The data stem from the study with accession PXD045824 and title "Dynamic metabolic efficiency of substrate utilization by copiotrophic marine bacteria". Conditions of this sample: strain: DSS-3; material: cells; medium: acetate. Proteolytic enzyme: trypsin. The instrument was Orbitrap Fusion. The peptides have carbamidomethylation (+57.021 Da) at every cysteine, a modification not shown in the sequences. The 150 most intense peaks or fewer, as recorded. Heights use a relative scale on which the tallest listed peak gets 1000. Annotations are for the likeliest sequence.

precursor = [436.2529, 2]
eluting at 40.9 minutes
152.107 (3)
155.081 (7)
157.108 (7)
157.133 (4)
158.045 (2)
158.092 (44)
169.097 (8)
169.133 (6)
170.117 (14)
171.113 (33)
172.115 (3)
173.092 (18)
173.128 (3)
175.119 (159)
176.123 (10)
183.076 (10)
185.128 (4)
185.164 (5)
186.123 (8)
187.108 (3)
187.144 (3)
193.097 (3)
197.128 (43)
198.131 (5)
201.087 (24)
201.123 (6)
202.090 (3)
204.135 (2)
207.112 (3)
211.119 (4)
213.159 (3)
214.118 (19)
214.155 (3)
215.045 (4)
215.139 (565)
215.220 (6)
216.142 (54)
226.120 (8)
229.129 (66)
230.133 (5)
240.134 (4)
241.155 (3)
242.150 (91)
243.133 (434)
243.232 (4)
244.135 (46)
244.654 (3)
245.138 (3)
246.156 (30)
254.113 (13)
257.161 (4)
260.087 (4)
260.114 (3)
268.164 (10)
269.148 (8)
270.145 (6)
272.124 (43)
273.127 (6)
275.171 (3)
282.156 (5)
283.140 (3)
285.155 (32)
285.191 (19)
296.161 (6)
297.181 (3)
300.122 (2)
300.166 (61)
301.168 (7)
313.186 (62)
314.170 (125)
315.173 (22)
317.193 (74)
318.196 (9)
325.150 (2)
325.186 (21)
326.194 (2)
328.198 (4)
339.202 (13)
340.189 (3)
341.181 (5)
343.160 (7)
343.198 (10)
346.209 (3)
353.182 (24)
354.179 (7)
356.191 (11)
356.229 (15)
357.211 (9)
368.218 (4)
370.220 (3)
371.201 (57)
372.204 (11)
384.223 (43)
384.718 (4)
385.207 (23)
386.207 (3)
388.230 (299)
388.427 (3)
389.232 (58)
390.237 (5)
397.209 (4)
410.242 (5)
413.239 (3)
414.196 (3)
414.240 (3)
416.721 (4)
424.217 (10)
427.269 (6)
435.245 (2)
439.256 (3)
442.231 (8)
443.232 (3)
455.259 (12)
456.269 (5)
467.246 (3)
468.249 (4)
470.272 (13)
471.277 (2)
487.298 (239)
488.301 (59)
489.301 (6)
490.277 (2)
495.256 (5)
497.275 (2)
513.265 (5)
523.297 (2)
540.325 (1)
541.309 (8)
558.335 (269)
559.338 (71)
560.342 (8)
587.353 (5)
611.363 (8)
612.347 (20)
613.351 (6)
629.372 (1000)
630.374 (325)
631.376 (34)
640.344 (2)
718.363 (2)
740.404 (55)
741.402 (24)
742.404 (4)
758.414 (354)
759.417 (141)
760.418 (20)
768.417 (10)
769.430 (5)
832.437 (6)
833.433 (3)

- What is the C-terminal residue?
  R = arginine.

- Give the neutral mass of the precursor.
  Subtract 1.00728 from the m/z and multiply the result by 2: 870.491 Da.

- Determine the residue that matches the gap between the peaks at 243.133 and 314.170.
  The spacing comes out at 71.037. That corresponds to alanine (A), residue mass 71.037.

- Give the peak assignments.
  y1: 175.119
y2: 246.156
y3: 317.193
y4: 388.230
y5: 487.298
y6: 558.335
y7: 629.372
y8: 758.414
b2: 243.133
b3: 314.170
b4: 385.207
y1-H2O: 157.108
y1-NH3: 158.092
y2-NH3: 229.129
y3-NH3: 300.166
y4-H2O: 370.220
y4-NH3: 371.201
y5-NH3: 470.272
y6-NH3: 541.309
y7-NH3: 612.347
y8-H2O: 740.404
b3-H2O: 296.161
a2: 215.139
a4: 357.211
AV internal: 171.113
EA-CO internal: 173.092
EA-H2O internal: 183.076
EA internal: 201.087
AAA internal: 214.118
AAV internal: 242.150
EAA-H2O internal: 254.113
EAA internal: 272.124
AAVA internal: 313.186
AV internal 13C: 172.115
y1 13C: 176.123
EA internal 13C: 202.090
a2 13C: 216.142
y2-NH3 13C: 230.133
b2 13C: 244.135
b2 13C2: 245.138
EAA internal 13C: 273.127
y3-NH3 13C: 301.168
b3 13C: 315.173
y3 13C: 318.196
y4-NH3 13C: 372.204
b4 13C: 386.207
y4 13C: 389.232
y4 13C2: 390.237
y5-NH3 13C: 471.277
y5 13C: 488.301
y5 13C2: 489.301
y6 13C: 559.338
y6 13C2: 560.342
y7-NH3 13C: 613.351
y7 13C: 630.374
y7 13C2: 631.376
y8-H2O 13C: 741.402
y8-H2O 13C2: 742.404
y8 13C: 759.417
y8 13C2: 760.418

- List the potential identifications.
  {"IEAAVAAAR": 0.99}

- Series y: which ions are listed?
  y1, y2, y3, y4, y5, y6, y7 and y8.